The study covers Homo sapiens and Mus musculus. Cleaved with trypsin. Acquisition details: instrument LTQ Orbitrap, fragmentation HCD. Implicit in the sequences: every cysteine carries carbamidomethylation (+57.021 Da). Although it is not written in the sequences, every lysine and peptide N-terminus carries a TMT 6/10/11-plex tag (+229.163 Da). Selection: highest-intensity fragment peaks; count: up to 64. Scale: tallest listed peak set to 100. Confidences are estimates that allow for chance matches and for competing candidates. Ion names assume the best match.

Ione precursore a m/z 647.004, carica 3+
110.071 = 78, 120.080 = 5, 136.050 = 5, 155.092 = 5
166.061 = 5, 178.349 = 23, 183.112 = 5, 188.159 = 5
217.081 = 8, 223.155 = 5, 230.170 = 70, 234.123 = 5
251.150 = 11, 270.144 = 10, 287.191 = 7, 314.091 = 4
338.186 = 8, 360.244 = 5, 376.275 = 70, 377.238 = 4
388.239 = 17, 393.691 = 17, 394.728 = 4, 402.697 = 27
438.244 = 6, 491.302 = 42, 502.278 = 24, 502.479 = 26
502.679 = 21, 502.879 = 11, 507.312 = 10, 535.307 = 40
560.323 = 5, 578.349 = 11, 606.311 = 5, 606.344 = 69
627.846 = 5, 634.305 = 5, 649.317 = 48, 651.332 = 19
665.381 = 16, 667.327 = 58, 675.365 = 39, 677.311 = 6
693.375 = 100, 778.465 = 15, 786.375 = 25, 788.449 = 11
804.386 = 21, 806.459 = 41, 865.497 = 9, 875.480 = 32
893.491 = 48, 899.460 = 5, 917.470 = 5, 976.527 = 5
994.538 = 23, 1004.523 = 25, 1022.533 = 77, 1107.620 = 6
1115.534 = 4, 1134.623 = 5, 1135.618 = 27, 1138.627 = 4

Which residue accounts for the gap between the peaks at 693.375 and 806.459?
A difference of 113.084 is observed; it matches leucine or isoleucine (L/I), residue mass 113.084.

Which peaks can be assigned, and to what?
376.275: y1 +K | 491.302: y2 +D | 651.332: y3 +C | 804.386: y4 +H[Oxidation] | 402.697: y4^2 | 917.470: y5 +L | 667.327: y9^2 | 287.191: b1 +G | 388.239: b2 +T | 535.307: b3 +F | 606.344: b4 +A | 693.375: b5 +S | 806.459: b6 +L | 893.491: b7 +S | 1022.533: b8 +E | 1135.618: b9 +L | 634.305: y3-17 | 786.375: y4-18 | 393.691: y4-18^2 | 899.460: y5-18 | 1115.534: y7-18 | 675.365: b5-18 | 788.449: b6-18 | 875.480: b7-18 | 1004.523: b8-18 | 360.244: a2 | 507.312: a3 | 578.349: a4 | 665.381: a5 | 778.465: a6 | 865.497: a7 | 994.538: a8 | 1107.620: a9 | 217.081: internal-SE | 314.091: internal-H[Oxidation]C | 110.071: Imm-H | 120.080: Imm-F | 230.170: intact tag

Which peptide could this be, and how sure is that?
GTFASLSELH[Oxidation]CDK (high)